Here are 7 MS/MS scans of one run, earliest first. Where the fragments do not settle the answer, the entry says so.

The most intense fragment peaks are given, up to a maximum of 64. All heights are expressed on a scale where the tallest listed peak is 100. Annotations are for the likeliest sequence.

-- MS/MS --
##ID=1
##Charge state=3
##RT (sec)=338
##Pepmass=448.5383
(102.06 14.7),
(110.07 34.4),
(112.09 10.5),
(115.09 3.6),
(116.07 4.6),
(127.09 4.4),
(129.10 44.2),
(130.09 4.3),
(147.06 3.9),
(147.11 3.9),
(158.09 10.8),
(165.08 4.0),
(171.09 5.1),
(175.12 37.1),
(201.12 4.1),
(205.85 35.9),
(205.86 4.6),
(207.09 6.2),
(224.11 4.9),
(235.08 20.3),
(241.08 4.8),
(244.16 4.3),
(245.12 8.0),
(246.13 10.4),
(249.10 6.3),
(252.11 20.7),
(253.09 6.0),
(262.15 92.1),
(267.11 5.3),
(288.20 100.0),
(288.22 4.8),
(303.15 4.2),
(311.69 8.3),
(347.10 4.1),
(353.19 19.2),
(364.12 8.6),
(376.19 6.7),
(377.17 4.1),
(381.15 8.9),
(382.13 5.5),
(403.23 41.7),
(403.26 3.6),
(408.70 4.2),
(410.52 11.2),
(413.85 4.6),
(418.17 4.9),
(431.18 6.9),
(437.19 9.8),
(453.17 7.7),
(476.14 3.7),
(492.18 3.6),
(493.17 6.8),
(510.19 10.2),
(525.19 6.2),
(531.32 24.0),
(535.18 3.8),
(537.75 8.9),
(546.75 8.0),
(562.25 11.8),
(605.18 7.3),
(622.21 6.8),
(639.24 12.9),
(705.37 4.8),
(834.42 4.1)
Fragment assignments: 102.06 -> E immonium, 110.07 -> H immonium, 112.09 -> R-NH3 immonium, 158.09 -> y(1)-NH3, 175.12 -> y(1), 224.11 -> a(2), 235.08 -> b(2)-NH3, 249.10 -> internal HE-H2O, 252.11 -> b(2), 267.11 -> internal HE, 288.20 -> y(2), 303.15 -> internal MK[Carbamyl], 353.19 -> y(5)^2, 364.12 -> b(3)-NH3, 381.15 -> b(3), 403.23 -> y(3), 408.70 -> y(6)-H2O^2, 410.52 -> y(9)^3, 418.17 -> internal MK[Carbamyl]D, 492.18 -> b(4)-H2O, 493.17 -> b(4)-NH3, 510.19 -> b(4), 525.19 -> internal HEEE, 537.75 -> y(8)-H2O^2, 546.75 -> y(8)^2, 622.21 -> b(5)-NH3, 639.24 -> b(5), 705.37 -> y(5), 834.42 -> y(6)
Peptide matches:
#1 NHEEEMK[Carbamyl]DLR	long shot, 30%
Measured neutral mass: 1342.593 Da

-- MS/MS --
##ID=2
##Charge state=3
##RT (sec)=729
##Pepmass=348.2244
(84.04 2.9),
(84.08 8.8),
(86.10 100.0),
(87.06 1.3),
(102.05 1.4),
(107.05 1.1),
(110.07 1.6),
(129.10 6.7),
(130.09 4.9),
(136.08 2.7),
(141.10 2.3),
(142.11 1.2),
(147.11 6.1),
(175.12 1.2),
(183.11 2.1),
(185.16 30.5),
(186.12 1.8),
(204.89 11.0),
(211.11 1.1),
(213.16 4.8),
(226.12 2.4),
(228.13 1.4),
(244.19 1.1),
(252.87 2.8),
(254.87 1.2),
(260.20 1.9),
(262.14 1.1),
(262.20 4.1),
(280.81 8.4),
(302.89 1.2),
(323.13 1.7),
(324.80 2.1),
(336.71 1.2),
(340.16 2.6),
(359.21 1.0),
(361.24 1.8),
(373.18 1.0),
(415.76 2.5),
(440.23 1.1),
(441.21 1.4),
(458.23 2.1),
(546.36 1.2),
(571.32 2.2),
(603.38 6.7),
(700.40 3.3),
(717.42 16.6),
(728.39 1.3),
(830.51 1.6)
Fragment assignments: 84.08 -> K-NH3 immonium, 86.10 -> L/I immonium, 87.06 -> N immonium, 129.10 -> y(1)-H2O, 130.09 -> y(1)-NH3, 147.11 -> y(1), 185.16 -> a(2), 213.16 -> b(2), 228.13 -> internal IN, 260.20 -> y(2), 359.21 -> y(6)^2, 361.24 -> y(3), 415.76 -> y(7)^2, 458.23 -> internal NGK[Carbamidomethyl]T, 546.36 -> y(4), 603.38 -> y(5), 700.40 -> y(6)-NH3, 717.42 -> y(6), 830.51 -> y(7)
Peptide matches:
#1 LVINGK[Carbamidomethyl]TLK	very likely, 90%
Modified residues: carbamidomethylation on K6
Chemical formula: C47H87N13O13
Precursor error: -3.1 ppm
Share of listed intensity explained: 75%
Cleavages seen: 7 of 8
Protein: Immunoglobulin G-binding protein G (spg, P06654)
Measured neutral mass: 1041.651 Da
Order not fixed by the main ion series: L1-V2

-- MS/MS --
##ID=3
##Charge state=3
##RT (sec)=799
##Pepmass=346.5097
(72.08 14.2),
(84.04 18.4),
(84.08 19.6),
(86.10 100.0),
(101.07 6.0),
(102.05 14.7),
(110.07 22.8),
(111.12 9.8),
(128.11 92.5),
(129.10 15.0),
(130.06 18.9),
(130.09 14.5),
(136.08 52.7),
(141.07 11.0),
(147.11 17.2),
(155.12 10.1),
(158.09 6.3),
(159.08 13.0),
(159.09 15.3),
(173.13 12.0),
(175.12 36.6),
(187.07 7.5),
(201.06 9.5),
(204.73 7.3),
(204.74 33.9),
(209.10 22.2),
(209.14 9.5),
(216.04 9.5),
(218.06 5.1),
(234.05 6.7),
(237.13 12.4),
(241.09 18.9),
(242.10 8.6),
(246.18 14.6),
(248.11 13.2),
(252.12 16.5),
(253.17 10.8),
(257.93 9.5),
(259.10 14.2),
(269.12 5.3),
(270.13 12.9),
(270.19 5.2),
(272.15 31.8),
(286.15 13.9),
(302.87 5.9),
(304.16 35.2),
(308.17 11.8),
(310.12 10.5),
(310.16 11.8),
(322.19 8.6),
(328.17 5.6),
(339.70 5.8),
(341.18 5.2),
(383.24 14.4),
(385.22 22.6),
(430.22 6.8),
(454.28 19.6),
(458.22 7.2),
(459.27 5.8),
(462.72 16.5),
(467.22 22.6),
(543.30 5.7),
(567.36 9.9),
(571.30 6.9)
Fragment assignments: 86.10 -> L/I immonium, 136.08 -> Y immonium, 158.09 -> y(1)-NH3, 159.09 -> W immonium, 175.12 -> y(1), 253.17 -> b(2)-NH3, 270.19 -> b(2), 286.15 -> b(4)^2, 304.16 -> y(2), 385.22 -> b(3), 458.22 -> internal RDW, 462.72 -> y(6)^2, 467.22 -> y(3), 543.30 -> a(4), 571.30 -> b(4)
Peptide matches:
#1 IRDWYQ[Deamidated]R	near certain, 99%
Modified residues: deamidation on Q6
Chemical formula: C47H68N14O13
Precursor error: -1.7 ppm
Share of listed intensity explained: 34%
Cleavages seen: 6 of 6
Measured neutral mass: 1036.507 Da
Order not fixed by the main ion series: none

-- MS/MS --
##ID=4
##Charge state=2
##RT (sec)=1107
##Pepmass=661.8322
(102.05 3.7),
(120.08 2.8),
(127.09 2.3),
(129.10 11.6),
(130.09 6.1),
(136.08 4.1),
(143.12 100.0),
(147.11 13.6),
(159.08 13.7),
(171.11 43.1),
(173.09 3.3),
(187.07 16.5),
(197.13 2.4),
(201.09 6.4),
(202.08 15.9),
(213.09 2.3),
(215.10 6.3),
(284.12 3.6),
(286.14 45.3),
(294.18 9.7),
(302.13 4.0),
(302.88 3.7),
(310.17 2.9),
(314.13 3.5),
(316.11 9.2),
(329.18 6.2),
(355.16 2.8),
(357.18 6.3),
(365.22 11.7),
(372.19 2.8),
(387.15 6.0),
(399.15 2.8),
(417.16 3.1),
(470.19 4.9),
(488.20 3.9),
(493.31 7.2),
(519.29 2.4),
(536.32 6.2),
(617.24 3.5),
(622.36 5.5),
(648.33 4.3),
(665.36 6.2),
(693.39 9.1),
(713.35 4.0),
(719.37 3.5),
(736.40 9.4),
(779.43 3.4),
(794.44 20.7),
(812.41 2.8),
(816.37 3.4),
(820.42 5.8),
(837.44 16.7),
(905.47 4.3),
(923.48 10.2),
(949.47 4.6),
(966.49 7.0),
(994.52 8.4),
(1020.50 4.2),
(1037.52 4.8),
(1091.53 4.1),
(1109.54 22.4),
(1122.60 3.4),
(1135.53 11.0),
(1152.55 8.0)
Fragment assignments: 102.05 -> E immonium, 120.08 -> F immonium, 129.10 -> y(1)-H2O, 130.09 -> y(1)-NH3, 143.12 -> a(2), 147.11 -> y(1), 159.08 -> internal DA-CO, 171.11 -> b(2), 173.09 -> internal TA, 187.07 -> internal DA, 201.09 -> internal AE, 215.10 -> internal VD, 284.12 -> internal AET-H2O, 286.14 -> b(3), 294.18 -> y(2), 302.13 -> internal AET, 316.11 -> internal DAE, 329.18 -> a(4), 357.18 -> b(4), 365.22 -> y(3), 372.19 -> internal AEK[Carbamyl], 417.16 -> internal DAET, 519.29 -> y(4)-NH3, 536.32 -> y(4), 648.33 -> y(5)-NH3, 665.36 -> y(5), 719.37 -> y(6)-NH3, 736.40 -> y(6), 820.42 -> y(7)-NH3, 837.44 -> y(7), 949.47 -> y(8)-NH3, 966.49 -> y(8), 1020.50 -> y(9)-NH3, 1037.52 -> y(9), 1135.53 -> y(10)-NH3, 1152.55 -> y(10)
Peptide matches:
#1 AVDAETAEK[Carbamyl]AFK	very likely, 90%
Modified residues: carbamylation on K9
Chemical formula: C57H91N15O21
Precursor error: -1.2 ppm
Share of listed intensity explained: 71%
Cleavages seen: 10 of 11
Protein: Immunoglobulin G-binding protein G (spg, P06654)
Measured neutral mass: 1321.650 Da
Order not fixed by the main ion series: A1-V2

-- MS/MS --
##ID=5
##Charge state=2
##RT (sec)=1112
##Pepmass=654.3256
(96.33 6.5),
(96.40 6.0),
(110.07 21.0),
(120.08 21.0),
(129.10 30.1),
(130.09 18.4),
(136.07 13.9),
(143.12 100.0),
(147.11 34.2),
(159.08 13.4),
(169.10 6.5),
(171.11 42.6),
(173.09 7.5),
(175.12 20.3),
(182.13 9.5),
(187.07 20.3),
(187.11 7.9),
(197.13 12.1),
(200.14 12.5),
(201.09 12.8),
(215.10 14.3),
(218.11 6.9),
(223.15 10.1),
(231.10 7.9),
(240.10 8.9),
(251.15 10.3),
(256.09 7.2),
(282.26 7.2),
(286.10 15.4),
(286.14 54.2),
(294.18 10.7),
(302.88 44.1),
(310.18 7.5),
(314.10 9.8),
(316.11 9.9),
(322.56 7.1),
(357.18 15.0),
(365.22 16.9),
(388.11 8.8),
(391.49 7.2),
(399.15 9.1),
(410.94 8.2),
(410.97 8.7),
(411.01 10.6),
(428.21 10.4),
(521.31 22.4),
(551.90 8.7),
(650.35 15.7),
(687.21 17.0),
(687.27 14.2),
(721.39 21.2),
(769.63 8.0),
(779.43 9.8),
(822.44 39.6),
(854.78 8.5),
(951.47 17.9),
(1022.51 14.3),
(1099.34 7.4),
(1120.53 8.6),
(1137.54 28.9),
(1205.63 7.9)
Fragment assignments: 120.08 -> F immonium, 129.10 -> y(1)-H2O, 130.09 -> y(1)-NH3, 143.12 -> a(2), 147.11 -> y(1), 159.08 -> internal DA-CO, 171.11 -> b(2), 173.09 -> internal TA, 187.07 -> internal DA, 187.11 -> internal VD-CO, 201.09 -> internal AE, 215.10 -> internal VD, 231.10 -> internal ET, 286.14 -> b(3), 294.18 -> y(2), 316.11 -> internal DAE, 357.18 -> b(4), 365.22 -> y(3), 428.21 -> internal AEK[Formyl]A, 521.31 -> y(4), 650.35 -> y(5), 721.39 -> y(6), 822.44 -> y(7), 951.47 -> y(8), 1022.51 -> y(9), 1137.54 -> y(10)
Peptide matches:
#1 AVDAETAEK[Formyl]AFK	very likely, 90%
Modified residues: formylation on K9
Chemical formula: C57H90N14O21
Precursor error: -2.9 ppm
Share of listed intensity explained: 61%
Cleavages seen: 10 of 11
Protein: Immunoglobulin G-binding protein G (spg, P06654)
Measured neutral mass: 1306.637 Da
Order not fixed by the main ion series: A1-V2

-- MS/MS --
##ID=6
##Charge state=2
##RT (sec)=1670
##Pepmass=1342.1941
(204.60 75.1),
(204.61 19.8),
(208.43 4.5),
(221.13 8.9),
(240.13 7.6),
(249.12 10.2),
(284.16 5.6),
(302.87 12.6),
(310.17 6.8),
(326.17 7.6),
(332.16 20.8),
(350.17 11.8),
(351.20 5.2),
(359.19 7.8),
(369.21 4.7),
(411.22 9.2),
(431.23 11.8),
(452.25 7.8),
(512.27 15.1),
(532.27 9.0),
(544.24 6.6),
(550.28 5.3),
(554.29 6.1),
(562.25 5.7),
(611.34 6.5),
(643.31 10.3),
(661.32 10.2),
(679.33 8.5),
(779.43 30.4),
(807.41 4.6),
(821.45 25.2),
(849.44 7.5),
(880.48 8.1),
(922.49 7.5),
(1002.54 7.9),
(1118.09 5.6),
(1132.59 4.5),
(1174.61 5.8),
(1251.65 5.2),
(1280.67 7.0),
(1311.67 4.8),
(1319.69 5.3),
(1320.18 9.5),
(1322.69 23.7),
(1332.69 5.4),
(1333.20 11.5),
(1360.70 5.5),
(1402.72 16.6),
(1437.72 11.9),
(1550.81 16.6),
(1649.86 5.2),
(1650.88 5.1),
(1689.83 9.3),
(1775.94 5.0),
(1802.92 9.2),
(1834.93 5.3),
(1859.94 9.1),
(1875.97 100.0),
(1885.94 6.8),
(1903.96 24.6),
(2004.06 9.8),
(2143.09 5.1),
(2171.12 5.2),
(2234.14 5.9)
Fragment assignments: -
Peptide matches: not identified
Measured neutral mass: 2682.374 Da

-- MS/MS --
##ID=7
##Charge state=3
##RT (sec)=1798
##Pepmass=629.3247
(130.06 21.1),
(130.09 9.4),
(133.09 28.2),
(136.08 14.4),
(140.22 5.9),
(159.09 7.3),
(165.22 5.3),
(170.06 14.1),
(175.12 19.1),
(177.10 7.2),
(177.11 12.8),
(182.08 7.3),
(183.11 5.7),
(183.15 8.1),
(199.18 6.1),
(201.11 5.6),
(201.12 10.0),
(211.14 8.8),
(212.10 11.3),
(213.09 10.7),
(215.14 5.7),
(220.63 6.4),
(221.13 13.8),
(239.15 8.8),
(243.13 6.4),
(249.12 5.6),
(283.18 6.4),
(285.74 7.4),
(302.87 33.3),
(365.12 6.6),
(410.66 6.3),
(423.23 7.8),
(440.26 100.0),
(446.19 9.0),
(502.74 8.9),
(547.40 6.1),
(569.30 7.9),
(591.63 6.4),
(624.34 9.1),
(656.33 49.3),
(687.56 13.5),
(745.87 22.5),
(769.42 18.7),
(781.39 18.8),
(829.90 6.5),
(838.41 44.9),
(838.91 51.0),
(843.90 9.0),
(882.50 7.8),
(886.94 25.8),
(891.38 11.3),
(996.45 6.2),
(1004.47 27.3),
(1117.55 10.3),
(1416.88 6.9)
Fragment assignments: 175.12 -> y(1), 183.11 -> internal LS-H2O, 183.15 -> a(2), 201.12 -> internal LS, 211.14 -> b(2), 212.10 -> internal PN, 215.14 -> internal TL, 220.63 -> y(4)^2, 423.23 -> y(4)-NH3, 440.26 -> y(4), 569.30 -> y(5), 591.63 -> y(16)^3, 624.34 -> y(11)^2, 656.33 -> y(6), 745.87 -> y(13)^2, 769.42 -> y(7), 781.39 -> y(14)^2, 829.90 -> y(15)-NH3^2, 838.41 -> y(15)^2, 838.91 -> y(15)^2 isotope, 882.50 -> y(8), 886.94 -> y(16)^2, 1004.47 -> b(9), 1117.55 -> b(10)
Peptide matches:
#1 LPNANETLELLSEPPAR and a sodium ion in place of a proton (+21.982 Da), position not fixed by the fragments	very likely, 90%
Protein: Titin (Ttn, A2ASS6)
Measured neutral mass: 1884.952 Da

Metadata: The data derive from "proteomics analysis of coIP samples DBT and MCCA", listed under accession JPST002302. The sample comes from Mus musculus. The sample: genotype: wild type; treatment: IgG control pull-down. The digestion used trypsin. Instrument and fragmentation method: Q Exactive, HCD.